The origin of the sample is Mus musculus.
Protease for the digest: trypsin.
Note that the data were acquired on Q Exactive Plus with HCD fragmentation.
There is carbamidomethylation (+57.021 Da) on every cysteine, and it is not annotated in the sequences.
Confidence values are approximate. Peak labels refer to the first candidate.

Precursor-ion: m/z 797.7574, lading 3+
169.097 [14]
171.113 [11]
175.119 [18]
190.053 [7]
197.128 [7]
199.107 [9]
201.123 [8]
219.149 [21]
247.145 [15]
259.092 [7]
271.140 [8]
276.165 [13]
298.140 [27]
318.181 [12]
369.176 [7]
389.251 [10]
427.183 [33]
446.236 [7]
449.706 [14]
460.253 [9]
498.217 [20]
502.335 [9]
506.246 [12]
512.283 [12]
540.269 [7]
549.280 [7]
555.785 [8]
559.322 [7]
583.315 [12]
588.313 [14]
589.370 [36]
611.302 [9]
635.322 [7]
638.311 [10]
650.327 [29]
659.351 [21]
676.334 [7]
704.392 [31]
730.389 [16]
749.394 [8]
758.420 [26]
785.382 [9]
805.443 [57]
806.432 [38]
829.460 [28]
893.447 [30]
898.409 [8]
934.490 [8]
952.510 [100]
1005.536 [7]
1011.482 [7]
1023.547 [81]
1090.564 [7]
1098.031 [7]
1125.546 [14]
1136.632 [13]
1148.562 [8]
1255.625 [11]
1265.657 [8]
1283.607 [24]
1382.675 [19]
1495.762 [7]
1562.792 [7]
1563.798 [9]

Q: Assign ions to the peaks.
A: {"internal-AP": 169.097, "internal-VA": 171.113, "y1": 175.119, "internal-SL": 201.123, "a2": 219.149, "b2": 247.145, "internal-EE": 259.092, "internal-AAQ": 271.140, "y2": 276.165, "internal-PAE": 298.140, "b3": 318.181, "internal-APAE": 369.176, "y3": 389.251, "internal-PAEE": 427.183, "y4": 502.335, "y9(2+)": 512.283, "internal-PAEEL": 540.269, "b6": 588.313, "y5": 589.370, "internal-PAEELA": 611.302, "b7": 659.351, "y6": 704.392, "b8": 758.420, "y7": 805.443, "b9": 829.460, "y8-H2O": 934.490, "y8": 952.510, "y9-H2O": 1005.536, "y9": 1023.547, "y10": 1136.632, "b13": 1255.625, "y14": 1562.792, "y14 M+1": 1563.798}

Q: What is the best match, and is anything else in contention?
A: FVAAQAAVAPAEELAFTDSLITR
Reliability: 99%
Also possible: none in contention

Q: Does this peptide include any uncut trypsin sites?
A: There are none.

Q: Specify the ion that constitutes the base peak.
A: Peak at m/z 952.510, assigned y8: the last 8 residues (FTDSLITR), charge 1+.

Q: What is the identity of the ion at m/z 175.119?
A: That peak, m/z 175.119, is y1: the last residue (R), charge 1+.